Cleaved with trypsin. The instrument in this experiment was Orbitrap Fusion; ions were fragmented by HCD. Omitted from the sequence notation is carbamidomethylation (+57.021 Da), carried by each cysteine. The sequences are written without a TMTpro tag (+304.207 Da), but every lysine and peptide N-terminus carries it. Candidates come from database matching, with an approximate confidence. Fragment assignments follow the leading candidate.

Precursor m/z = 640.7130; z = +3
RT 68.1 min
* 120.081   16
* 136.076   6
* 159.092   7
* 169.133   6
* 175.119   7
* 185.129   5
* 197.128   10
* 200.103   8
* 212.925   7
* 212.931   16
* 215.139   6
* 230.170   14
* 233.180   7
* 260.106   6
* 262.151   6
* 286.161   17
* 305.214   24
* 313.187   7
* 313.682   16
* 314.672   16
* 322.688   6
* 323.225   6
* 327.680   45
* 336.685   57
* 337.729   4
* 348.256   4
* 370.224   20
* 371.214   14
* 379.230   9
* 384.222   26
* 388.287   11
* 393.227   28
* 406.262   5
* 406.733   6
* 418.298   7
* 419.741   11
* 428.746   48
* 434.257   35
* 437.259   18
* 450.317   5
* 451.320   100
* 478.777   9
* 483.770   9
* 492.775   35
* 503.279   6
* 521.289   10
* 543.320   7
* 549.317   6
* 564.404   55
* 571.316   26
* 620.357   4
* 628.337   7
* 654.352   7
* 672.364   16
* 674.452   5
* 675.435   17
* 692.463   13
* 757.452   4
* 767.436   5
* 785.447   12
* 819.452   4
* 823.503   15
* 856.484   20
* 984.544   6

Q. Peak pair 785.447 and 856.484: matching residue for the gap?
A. The separation is 71.037, consistent with alanine (A) at residue mass 71.037.

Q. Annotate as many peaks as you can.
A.
- int(LA), 185.129
- int(TL-H2O), 197.128
- int(AQ), 200.103
- int(TL), 215.139
- int(MQ), 260.106
- b2(2+), 286.161
- tag ion, 305.214
- int(LAQ), 313.187
- b3-H2O(2+), 327.680
- b3(2+), 336.685
- b4-H2O(2+), 384.222
- b4(2+), 393.227
- a1, 406.262
- b5-H2O(2+), 419.741
- b5(2+), 428.746
- b1, 434.257
- y1, 451.320
- b6-H2O(2+), 483.770
- b6(2+), 492.775
- a2, 543.320
- b7(2+), 549.317
- y2, 564.404
- b2, 571.316
- b3-H2O, 654.352
- b3, 672.364
- y3-H2O, 674.452
- y3-NH3, 675.435
- y3, 692.463
- a4, 757.452
- b4-H2O, 767.436
- b4, 785.447
- y4, 823.503
- b5, 856.484
- b6, 984.544

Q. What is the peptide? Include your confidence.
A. EHTLAQLMQLK, probability 0.99

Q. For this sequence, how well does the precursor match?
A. The calculated value is m/z 640.7126, and the resulting error is +0.6 ppm.

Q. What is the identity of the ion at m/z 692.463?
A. For m/z 692.463, the assignment is y3: the last 3 residues (QLK), charge 1+.